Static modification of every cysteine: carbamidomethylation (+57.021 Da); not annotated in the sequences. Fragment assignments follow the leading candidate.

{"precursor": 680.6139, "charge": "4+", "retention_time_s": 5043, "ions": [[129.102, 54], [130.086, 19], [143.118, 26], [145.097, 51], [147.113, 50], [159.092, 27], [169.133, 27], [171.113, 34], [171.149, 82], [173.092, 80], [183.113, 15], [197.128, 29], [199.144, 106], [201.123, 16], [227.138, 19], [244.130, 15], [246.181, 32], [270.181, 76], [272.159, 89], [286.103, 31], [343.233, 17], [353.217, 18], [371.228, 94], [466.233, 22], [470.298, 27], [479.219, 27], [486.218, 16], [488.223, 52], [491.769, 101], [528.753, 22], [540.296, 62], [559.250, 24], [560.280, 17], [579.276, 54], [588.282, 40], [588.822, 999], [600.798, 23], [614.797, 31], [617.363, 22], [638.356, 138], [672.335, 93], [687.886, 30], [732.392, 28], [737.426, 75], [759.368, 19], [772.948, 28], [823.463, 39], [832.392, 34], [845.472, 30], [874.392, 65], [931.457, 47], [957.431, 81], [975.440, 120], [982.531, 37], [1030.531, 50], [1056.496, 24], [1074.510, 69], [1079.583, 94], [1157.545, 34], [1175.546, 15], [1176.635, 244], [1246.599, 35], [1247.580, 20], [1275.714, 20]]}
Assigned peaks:
m/z 129.102: y1-H2O
m/z 130.086: y1-NH3
m/z 143.118: internal AV-CO
m/z 145.097: internal TA-CO
m/z 147.113: y1
m/z 159.092: Imm-W
m/z 169.133: internal VP-CO
m/z 171.113: internal AV
m/z 171.149: internal VV-CO
m/z 173.092: internal TA
m/z 183.113: internal IS-H2O
m/z 197.128: internal VP
m/z 199.144: internal VV
m/z 201.123: internal IS
m/z 244.130: b2
m/z 246.181: y2
m/z 270.181: internal AVV
m/z 272.159: internal VTA
m/z 371.228: internal VTAV
m/z 479.219: b8-H2O 2+
m/z 488.223: b8 2+
m/z 491.769: y9 2+
m/z 528.753: b9-H2O 2+
m/z 540.296: y10 2+
m/z 559.250: b4
m/z 560.280: internal PPHID
m/z 579.276: b10-H2O 2+
m/z 588.282: b10 2+
m/z 588.822: y11 2+
m/z 614.797: b11-H2O 2+
m/z 617.363: y6
m/z 638.356: y12 2+
m/z 672.335: b5
m/z 687.886: y13 2+
m/z 732.392: y7
m/z 737.426: y14 2+
m/z 759.368: b6
m/z 772.948: y15 2+
m/z 823.463: y16 2+
m/z 845.472: y8
m/z 874.392: b7
m/z 957.431: b8-H2O
m/z 975.440: b8
m/z 982.531: y9
m/z 1056.496: b9-H2O
m/z 1074.510: b9
m/z 1079.583: y10
m/z 1157.545: b10-H2O
m/z 1175.546: b10
m/z 1176.635: y11
m/z 1246.599: b11
m/z 1275.714: y12
Peptide call: KDEWISDTVTAVVVPPHIDSANVVK (secure, 99%)
Modifications: none | Elemental formula: C122H195N31O39 | Calculated mass: 2718.4228 Da | Intensity explained: 92% | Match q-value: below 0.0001 | Neutral mass: 2718.426 Da | Order not fixed by the main ion series: K1-D2, E3-W4, S20-V23

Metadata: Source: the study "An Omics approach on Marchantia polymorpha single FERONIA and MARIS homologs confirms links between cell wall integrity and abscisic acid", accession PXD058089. The sample analysed here came from Marchantia polymorpha. Sample details: run type: fraction series; material: thallus with rhizoids; pooled conditions: Tak-1, Tak-2, Mpfer-1, Mpmri-1; extract: strong cation exchange fractionation; fraction: SCX fraction 8. The proteins were cleaved with trypsin. Setup: Q Exactive Plus, HCD.